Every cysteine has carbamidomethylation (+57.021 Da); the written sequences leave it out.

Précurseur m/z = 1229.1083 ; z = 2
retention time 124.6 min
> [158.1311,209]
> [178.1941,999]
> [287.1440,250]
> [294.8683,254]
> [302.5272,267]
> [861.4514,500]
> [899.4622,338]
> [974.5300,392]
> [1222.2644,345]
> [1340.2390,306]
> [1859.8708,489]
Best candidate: LGAGDAIAEENVDDIISTEFIHK
Confidence: low
Measured neutral mass: 2456.202 Da
Assigned peaks: 861.4514 y7 | 974.5300 y8 | 1859.8708 y16

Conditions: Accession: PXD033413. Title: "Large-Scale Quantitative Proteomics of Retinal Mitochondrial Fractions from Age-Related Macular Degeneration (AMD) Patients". Sample source (organism): Homo sapiens. Recorded for this sample: material: retinal pigment epithelium, organelle-enriched fraction; clinical group: no AMD (Minnesota Grading System stage 1). Protein digestion was performed with trypsin. Measured on Orbitrap Fusion Lumos.